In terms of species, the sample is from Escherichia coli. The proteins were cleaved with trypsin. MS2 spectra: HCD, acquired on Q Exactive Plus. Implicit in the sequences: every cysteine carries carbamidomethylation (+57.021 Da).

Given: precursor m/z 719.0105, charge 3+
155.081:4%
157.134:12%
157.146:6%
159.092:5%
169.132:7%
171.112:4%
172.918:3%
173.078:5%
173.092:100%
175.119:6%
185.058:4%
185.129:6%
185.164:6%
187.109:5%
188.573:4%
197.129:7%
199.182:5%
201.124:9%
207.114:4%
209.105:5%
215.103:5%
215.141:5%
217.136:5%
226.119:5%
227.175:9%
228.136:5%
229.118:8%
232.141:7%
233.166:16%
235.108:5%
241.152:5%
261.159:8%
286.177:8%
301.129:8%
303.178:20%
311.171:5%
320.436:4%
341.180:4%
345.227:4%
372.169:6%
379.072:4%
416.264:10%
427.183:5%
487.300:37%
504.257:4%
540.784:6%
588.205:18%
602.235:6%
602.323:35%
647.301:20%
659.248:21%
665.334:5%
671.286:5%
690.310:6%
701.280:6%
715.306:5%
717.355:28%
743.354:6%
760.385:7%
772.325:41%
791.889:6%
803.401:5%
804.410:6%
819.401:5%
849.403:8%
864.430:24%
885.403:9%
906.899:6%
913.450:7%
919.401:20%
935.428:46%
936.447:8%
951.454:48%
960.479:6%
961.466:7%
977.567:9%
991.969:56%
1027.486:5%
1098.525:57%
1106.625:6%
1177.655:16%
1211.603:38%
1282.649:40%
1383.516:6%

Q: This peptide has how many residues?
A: It contains 20 residues.

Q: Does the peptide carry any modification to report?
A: Yes (deamidation on N5).

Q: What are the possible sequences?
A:
- TALGN(+0.98)DYHALFSFDDALAGR (95%)

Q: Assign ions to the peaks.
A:
mz,ion
175.119,y(1)
232.141,y(2)
303.178,y(3)
416.264,y(4)
487.300,y(5)
602.323,y(6)
717.355,y(7)
864.430,y(8)
951.454,y(9)
1098.525,y(10)
1211.603,y(11)
1282.649,y(12)
791.889,y(14)^2+
849.403,y(15)^2+
935.428,y(17)^2+
991.969,y(18)^2+
1027.486,y(19)^2+
173.092,b(2)
286.177,b(3)
155.081,b(2)-18
157.134,int(AL-28)
171.112,int(LG)
185.129,int(AL)
207.114,int(FS-28)
209.105,int(HA)
233.166,int(LF-28)
235.108,int(FS)
261.159,int(LF)
301.129,int(YH)
372.169,int(YHA)

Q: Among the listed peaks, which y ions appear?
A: y1, y2, y3, y4, y5, y6, y7, y8, y9, y10, y11, y12, y14, y15, y17, y18 and y19.